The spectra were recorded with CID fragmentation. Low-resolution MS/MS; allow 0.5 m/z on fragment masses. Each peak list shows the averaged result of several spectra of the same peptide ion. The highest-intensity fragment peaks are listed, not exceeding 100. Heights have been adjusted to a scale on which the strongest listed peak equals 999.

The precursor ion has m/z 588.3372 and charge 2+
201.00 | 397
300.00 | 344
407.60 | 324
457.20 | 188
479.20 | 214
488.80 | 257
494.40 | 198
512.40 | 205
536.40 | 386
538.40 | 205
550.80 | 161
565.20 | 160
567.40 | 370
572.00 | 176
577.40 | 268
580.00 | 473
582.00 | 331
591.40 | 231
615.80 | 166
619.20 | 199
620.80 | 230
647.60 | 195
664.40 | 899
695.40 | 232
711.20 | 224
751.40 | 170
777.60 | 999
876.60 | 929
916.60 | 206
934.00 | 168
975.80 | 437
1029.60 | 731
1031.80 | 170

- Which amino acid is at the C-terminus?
  That is lysine (K).

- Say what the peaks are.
  y6: 777.60
y7: 876.60
y5: 664.40
b9: 1029.60
y8: 975.80
b2: 201.00
y4: 536.40
b3: 300.00
y3: 407.60
b8: 916.60
b5: 512.40
b5-H2O: 494.40
b7-H2O: 751.40

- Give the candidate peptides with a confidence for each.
  AEVVLQEFLK [almost certain]

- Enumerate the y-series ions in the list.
  y3, y4, y5, y6, y7 and y8.

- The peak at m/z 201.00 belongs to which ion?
  Assignment for m/z 201.00: b2, i.e. the first 2 residues (AE), charge 1+.

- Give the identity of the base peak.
  m/z 777.60, ion y6, the last 6 residues (LQEFLK), charge 1+.

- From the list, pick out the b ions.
  b2, b3, b5, b8 and b9.